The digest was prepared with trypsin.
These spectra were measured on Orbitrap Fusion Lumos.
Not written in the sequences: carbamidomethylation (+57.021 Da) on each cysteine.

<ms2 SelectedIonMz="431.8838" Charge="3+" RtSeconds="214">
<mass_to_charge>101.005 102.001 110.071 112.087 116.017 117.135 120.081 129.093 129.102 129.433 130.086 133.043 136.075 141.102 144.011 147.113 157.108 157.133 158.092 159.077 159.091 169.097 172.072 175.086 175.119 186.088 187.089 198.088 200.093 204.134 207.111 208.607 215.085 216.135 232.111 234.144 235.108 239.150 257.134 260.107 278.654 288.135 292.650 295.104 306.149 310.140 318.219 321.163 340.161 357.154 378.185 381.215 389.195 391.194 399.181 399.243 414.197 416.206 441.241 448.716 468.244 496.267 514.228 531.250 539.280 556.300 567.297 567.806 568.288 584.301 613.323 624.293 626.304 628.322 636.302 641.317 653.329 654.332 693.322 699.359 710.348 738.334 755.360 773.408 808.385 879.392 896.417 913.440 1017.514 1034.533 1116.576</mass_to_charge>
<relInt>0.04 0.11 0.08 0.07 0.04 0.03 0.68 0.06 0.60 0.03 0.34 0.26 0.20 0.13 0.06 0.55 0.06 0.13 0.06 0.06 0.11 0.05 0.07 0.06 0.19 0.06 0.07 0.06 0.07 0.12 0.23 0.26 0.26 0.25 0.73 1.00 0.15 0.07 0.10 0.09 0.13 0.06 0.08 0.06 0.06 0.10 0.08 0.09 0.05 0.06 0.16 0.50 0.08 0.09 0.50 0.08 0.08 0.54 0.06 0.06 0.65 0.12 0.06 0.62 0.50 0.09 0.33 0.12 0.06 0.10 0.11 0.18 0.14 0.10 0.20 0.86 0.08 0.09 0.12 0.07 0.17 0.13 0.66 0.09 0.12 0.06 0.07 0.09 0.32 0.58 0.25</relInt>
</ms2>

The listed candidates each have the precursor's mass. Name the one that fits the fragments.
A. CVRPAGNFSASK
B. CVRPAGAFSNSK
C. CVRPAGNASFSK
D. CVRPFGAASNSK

C = CVRPAGNASFSK. Series b and y, matched ions: 18 for A, 15 for B, 21 for C and 9 for D.

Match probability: 99%
Annotation:
234.144,y2
641.317,b6
232.111,a2
120.081,imm(F)
755.360,b7
468.244,y4
129.102,y1-H2O
1034.533,y10
147.113,y1
416.206,b3
399.181,b3-NH3
381.215,y3
539.280,y5
130.086,y1-NH3
567.297,y11²⁺
1017.514,y10-NH3
133.043,a1
208.607,b3²⁺
216.135,y2-H2O
1116.576,y11-NH3
207.111,int. SF-CO
636.302,y6-NH3
624.293,b6-NH3
710.348,y7
378.185,b7²⁺
235.108,int. SF
141.102,int. PA-CO
738.334,b7-NH3
808.385,b8-H2O
693.322,y7-NH3
613.323,a6
584.301,b5
257.134,b4²⁺
321.163,b6²⁺
913.440,b9
391.194,y8²⁺
260.107,b2
556.300,a5
653.329,y6
292.650,b5²⁺
200.093,b3-NH3²⁺
896.417,b9-NH3
112.087,imm(R-NH3)
172.072,int. GN
159.077,int. AS
186.088,int. NA
158.092,int. NA-CO
340.161,int. PAGN
169.097,int. PA